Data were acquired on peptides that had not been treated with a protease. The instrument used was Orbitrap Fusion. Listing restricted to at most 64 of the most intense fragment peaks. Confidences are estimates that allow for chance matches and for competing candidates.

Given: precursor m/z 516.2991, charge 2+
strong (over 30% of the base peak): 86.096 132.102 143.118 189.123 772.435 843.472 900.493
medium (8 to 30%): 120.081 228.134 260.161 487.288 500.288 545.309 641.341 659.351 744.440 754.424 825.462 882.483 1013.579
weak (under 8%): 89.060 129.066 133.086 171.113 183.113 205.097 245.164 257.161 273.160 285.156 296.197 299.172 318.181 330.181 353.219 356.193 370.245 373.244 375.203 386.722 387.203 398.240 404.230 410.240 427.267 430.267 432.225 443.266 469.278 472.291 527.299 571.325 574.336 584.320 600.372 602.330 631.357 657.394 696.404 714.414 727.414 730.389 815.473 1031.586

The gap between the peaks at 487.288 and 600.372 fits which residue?
Subtraction gives 113.084, which matches the residue mass of leucine or isoleucine (L/I) (113.084).

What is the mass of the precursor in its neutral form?
Applying (m/z − 1.00728) × 2 yields 1030.584 Da.

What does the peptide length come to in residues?
Residue count: 12.

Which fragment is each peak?
86.096  immonium L/I
120.081  immonium F
129.066  internal-AG
132.102  y1
171.113  y2-H2O
189.123  y2
205.097  b2
228.134  internal-GLG
260.161  y3
285.156  internal-GLGG
299.172  internal-GGLA
318.181  b3
373.244  y4
375.203  b4
404.230  a5
430.267  y5
432.225  b5
487.288  y6
527.299  b6-H2O
545.309  b6
574.336  a7
584.320  b7-H2O
600.372  y7
602.330  b7
631.357  a8
641.341  b8-H2O
657.394  y8
659.351  b8
714.414  y9
744.440  a9
754.424  b9-H2O
772.435  b9
815.473  a10
825.462  b10-H2O
843.472  b10
882.483  b11-H2O
900.493  b11
1031.586  precursor

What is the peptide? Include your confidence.
FGLGGLGGLAGL [confident]

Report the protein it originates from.
Ubiquilin-1 (UBQLN1, Q9UMX0), residues 147 to 158.

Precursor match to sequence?
Calculated m/z: 516.2978; error: +2.4 ppm.

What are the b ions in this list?
b2, b3, b4, b5, b6, b7, b8, b9, b10 and b11.